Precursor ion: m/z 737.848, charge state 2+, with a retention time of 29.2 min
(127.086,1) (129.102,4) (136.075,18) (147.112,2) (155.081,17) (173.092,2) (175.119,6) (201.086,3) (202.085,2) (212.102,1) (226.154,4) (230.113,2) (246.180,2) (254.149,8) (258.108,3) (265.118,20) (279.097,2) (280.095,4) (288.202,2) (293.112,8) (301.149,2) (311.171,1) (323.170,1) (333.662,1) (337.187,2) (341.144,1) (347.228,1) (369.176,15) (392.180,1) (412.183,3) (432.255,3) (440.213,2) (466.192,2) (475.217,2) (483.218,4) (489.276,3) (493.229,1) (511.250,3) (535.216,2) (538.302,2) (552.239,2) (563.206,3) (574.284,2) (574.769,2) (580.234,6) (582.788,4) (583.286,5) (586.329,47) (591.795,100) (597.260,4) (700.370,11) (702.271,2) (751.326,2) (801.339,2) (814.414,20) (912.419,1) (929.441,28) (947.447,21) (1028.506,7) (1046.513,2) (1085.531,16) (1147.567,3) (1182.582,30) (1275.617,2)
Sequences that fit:
1) YEPGVDNNPGGSIR (99%)
PTMs: none; Matched intensity: 78%; Measured neutral mass: 1473.681 Da; Order not shown by the fragments: Y1-E2, G11-S12
Marked peaks:
- 127.086: internal-PG-CO
- 136.075: Imm-Y
- 155.081: internal-PG
- 175.119: y1+
- 212.102: internal-NP
- 254.149: internal-PGV
- 265.118: a2+
- 288.202: y2+
- 293.112: b2+
- 369.176: internal-PGVD
- 432.255: y4+
- 483.218: internal-PGVDN
- 489.276: y5+
- 582.788: y12-H2O++
- 583.286: y12-NH3++
- 586.329: y6+
- 591.795: y12++
- 597.260: internal-PGVDNN
- 700.370: y7+
- 814.414: y8+
- 912.419: y9-NH3+
- 929.441: y9+
- 1028.506: y10+
- 1085.531: y11+
- 1182.582: y12+

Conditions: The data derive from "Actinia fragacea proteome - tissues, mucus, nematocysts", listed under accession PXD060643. organism=Actinia fragacea. Experimental condition: material: nematocysts; extract: SDT buffer protein extract, trypsin digest. Proteins were subjected to digestion with trypsin. These spectra were measured on Q Exactive HF.